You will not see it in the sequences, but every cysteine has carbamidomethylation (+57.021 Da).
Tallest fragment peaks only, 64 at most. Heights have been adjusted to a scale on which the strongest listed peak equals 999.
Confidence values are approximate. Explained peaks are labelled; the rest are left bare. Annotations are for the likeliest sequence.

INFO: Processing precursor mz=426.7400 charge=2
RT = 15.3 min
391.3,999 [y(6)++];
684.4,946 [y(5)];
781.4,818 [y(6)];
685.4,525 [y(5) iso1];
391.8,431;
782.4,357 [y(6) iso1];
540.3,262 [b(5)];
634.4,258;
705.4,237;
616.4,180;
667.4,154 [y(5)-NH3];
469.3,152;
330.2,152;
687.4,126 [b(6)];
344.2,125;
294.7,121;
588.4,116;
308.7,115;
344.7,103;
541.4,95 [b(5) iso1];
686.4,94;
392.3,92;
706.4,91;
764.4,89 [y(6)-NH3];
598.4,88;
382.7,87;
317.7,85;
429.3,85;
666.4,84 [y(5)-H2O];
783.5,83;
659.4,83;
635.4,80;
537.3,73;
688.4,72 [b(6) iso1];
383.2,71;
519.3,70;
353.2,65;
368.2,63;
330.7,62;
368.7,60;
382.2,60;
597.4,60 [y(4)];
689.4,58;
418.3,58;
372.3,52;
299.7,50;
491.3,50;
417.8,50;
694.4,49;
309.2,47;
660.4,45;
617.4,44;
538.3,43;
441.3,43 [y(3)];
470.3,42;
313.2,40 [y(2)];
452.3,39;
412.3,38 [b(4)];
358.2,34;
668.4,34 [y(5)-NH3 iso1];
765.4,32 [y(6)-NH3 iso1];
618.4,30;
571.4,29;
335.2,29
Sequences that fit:
* APSRKFF, confident, 99%
Elemental formula: C41H61N11O9; Monoisotopic mass: 851.4654 Da; Protein's organism: Homo sapiens; Residues whose order the peaks leave open: none

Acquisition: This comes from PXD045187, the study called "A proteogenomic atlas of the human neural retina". Species: Homo sapiens. Retina homogenised, reduced/alkylated, in-solution digestion with trypsin, chymotrypsin or LysC+AspN; Evosep One C18 (30 samples/day), timsTOF Pro 2, positive mode dda-PASEF. Conditions of this sample: material: neural retina; clinical group: healthy (no visual impairment). Peptides were produced with chymotrypsin as the protease. Note that the instrument was timsTOF Pro 2. MS2 resolution: low (0.5 m/z tolerance).